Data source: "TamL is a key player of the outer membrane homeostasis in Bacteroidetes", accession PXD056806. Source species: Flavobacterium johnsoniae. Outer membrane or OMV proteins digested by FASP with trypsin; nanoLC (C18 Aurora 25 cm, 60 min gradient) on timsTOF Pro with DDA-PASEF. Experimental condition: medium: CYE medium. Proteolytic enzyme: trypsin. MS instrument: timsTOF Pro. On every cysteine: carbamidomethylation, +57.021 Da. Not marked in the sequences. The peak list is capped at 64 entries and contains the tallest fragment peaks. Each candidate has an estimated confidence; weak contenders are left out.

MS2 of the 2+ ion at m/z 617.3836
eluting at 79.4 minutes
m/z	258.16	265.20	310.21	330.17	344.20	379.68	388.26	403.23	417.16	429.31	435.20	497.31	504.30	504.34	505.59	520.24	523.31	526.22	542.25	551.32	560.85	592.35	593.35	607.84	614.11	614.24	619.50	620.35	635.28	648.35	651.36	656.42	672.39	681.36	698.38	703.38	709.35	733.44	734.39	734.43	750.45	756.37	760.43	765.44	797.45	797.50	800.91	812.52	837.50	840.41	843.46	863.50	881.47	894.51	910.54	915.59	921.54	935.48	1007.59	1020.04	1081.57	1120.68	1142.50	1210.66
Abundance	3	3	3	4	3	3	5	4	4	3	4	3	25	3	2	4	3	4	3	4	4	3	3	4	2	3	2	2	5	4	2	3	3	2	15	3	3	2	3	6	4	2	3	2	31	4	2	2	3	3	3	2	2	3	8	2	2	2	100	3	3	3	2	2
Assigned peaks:
ion	m/z
y3	388.26
y8(2+)	504.30
y4	551.32
y9(2+)	560.85
y5-NH3	681.36
y5	698.38
y6	797.45
y7	910.54
y8	1007.59
y9	1120.68
Proposed peptide: ILPLVFYLQK - 99%
Mods: none
Calculated mass: 1232.7533 Da
Precursor error: -0.5 ppm
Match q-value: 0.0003
Species: Flavobacterium johnsoniae
Observed mass: 1232.753 Da